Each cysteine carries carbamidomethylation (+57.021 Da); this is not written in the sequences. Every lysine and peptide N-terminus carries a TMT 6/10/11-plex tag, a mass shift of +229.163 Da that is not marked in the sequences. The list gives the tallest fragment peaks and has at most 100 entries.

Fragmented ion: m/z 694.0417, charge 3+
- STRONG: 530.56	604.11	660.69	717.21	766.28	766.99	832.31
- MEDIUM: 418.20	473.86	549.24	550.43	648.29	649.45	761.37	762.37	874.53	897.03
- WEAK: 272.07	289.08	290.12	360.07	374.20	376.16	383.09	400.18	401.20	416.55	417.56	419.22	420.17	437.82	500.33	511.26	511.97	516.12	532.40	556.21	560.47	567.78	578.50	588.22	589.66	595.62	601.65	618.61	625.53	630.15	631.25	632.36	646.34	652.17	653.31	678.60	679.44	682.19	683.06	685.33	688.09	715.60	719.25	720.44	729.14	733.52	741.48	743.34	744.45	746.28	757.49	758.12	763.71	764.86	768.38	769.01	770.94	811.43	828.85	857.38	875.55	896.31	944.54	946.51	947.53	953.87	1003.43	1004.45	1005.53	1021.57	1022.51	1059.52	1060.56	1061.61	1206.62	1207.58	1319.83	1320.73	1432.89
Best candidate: DPNYLNLFIIVMENR [0.99]
PTMs: only the fixed ones
Elemental formula: C92[13C]4H151N22[15N]O26S
Precursor error: +0.3 ppm
Share of listed intensity explained: 77%
Cleavages seen: 9 of 14
From protein: Ubiquitin-protein ligase E3A (UBE3A, Q05086)
Residues the ladder does not order: D1-Y4, L5-N6, N14-R15
Peak labels:
| m/z | ion |
|---|---|
| 289.08 | y2 |
| 418.20 | y3 |
| 549.24 | y4 |
| 648.29 | y5 |
| 761.37 | y6 |
| 874.53 | y7 |
| 1021.57 | y8 |
| 719.25 | b4 |
| 946.51 | b6 |
| 473.86 | b6++ |
| 1059.52 | b7 |
| 530.56 | b7++ |
| 1206.62 | b8 |
| 604.11 | b8++ |
| 1319.83 | b9 |
| 660.69 | b9++ |
| 717.21 | b10++ |
| 766.28 | b11++ |
| 272.07 | y2-NH3 |
| 400.18 | y3-H2O |
| 401.20 | y3-NH3 |
| 631.25 | y5-NH3 |
| 743.34 | y6-H2O |
| 832.31 | b12++ or b5 |
| 688.09 | precursor-H2O+++ |
| 419.22 | y3 isotope |
| 550.43 | y4 isotope |
| 632.36 | y5-NH3 isotope |
| 649.45 | y5 isotope |
| 720.44 | b4 isotope |
| 762.37 | y6 isotope |
| 875.55 | y7 isotope |
| 947.53 | b6 isotope |
| 1022.51 | y8 isotope |
| 1060.56 | b7 isotope |
| 1207.58 | b8 isotope |

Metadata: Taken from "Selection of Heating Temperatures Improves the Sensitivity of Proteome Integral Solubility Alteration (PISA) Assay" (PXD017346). Sample origin: Homo sapiens. Sample conditions: material: cell line lysate. The peptides result from digestion with trypsin. Note that the data were acquired on Orbitrap Fusion with CID fragmentation. Fragments were measured at unit resolution, so match them within 0.5 m/z.